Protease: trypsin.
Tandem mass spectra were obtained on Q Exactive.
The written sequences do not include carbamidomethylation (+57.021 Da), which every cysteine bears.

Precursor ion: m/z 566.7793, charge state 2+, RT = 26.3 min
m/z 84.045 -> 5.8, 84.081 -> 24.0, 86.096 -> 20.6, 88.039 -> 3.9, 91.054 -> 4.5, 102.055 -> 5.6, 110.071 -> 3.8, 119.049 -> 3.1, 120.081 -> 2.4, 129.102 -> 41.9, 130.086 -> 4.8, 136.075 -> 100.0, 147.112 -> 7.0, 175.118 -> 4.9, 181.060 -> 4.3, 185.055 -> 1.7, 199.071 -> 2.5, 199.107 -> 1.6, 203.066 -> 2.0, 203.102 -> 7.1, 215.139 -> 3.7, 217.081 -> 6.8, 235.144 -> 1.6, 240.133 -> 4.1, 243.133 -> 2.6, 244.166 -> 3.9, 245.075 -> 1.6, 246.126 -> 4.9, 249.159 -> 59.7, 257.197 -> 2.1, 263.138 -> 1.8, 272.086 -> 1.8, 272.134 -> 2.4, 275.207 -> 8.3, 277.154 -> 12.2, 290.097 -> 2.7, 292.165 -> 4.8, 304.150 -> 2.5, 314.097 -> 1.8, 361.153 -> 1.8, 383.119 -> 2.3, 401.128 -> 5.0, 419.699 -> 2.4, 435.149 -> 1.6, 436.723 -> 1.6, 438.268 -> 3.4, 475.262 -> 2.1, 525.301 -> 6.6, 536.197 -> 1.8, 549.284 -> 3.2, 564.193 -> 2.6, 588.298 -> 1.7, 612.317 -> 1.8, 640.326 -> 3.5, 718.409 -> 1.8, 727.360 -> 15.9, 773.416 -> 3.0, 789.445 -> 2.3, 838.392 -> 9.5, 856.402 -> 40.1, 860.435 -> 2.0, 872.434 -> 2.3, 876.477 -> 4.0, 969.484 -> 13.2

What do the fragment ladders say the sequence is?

With a charge of 2+, the precursor at m/z 566.7793 amounts to 1131.544 Da as a neutral molecule.

y ladder as read from the C-terminus, with water plus a proton (19.018) as the base:
y1 147.112: +128.094 = K
y2 275.207: +128.095 = K
y3 438.268: +163.061 = Y
y4 525.301: +87.033 = S
y5 640.326: +115.025 = D
y6 727.360: +87.034 = S
y7 856.402: +129.042 = E
y8 969.484: +113.082 = L/I
From: last y ion; to: whole peptide (MH+); difference: 163.07 = Y

The matched peptide is YLESDSYKK, calculated mass 1131.545 Da. The steps do not tell L from I, so the letters chosen there are not shown by the ladders.

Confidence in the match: 0.99
Peak annotations:
y1	147.112
y2	275.207
y3	438.268
y4	525.301
y5	640.326
y6	727.360
y7	856.402
y8	969.484
b2	277.154
y1-H2O	129.102
y1-NH3	130.086
y2-H2O	257.197
y7-H2O	838.392
y7-H2O 2+	419.699
a2	249.159
internal-SD-H2O	185.055
internal-ES-H2O	199.071
internal-SD	203.066
internal-LE-CO	215.139
internal-ES	217.081
internal-LE	243.133
internal-SDS-H2O	272.086
internal-SDS	290.097
internal-YK	292.165
immonium E-H2O	84.045
immonium K-NH3	84.081
immonium L/I	86.096
immonium D	88.039
immonium E	102.055
immonium Y	136.075